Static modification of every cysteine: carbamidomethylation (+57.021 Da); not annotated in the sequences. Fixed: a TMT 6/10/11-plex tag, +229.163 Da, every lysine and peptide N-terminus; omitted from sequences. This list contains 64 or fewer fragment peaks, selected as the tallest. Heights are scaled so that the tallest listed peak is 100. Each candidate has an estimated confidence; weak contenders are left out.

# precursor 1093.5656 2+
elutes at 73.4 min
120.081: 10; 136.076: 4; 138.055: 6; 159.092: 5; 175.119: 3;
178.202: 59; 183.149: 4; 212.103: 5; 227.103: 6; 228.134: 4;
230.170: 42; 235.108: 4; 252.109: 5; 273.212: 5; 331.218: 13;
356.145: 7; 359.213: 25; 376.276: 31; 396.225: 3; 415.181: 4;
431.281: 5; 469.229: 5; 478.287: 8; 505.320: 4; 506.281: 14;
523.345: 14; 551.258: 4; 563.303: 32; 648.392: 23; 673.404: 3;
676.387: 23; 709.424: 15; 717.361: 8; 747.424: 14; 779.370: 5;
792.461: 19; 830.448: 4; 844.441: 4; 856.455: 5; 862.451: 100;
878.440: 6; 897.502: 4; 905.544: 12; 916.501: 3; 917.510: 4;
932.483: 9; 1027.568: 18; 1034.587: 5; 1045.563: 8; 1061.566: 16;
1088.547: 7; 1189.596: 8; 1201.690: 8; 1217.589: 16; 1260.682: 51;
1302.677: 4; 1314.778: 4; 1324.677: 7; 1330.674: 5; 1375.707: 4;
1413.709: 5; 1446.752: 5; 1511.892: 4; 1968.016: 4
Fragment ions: 376.276 = y1 | 523.345 = y2 | 709.424 = y3 | 856.455 = y4 | 1324.677 = y8 | 359.213 = b1 | 506.281 = b2 | 563.303 = b3 | 676.387 = b4 | 747.424 = b5 | 862.451 = b6 | 1088.547 = b8 | 1217.589 = b9 | 1330.674 = b10 | 792.461 = y4-CH4SO | 905.544 = y5-CH4SO | 1034.587 = y6-CH4SO | 1260.682 = y8-CH4SO | 1375.707 = y9-CH4SO | 1446.752 = y10-CH4SO | 844.441 = b6-H2O | 1413.709 = b11-CH4SO | 331.218 = a1 | 478.287 = a2 | 648.392 = a4 | 1189.596 = a9 | 1302.677 = a10 | 1061.566 = p-CH4SO^2 | 227.103 = internal-PE | 356.145 = internal-PEE | 469.229 = internal-PEEI | 120.081 = imm. F | 159.092 = imm. W | 230.170 = whole tag
Top candidate: EFGIADPEEIM[Oxidation]WFK
Confidence in the match: firm
Alternatives: n/a
Modified residues: oxidation on M11 | Elemental formula: C97[13C]8H154N18[15N]2O28S | Error: -0.2 ppm | Bond coverage: 12 of 13 | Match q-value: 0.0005 | Neutral mass: 2185.117 Da | Order not shown by the fragments: P7-E8

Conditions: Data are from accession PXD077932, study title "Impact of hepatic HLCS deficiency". The sample was sourced from Mus musculus. Enzymatic digestion was performed using trypsin. The instrument was Orbitrap Fusion Lumos, and the fragmentation method was HCD.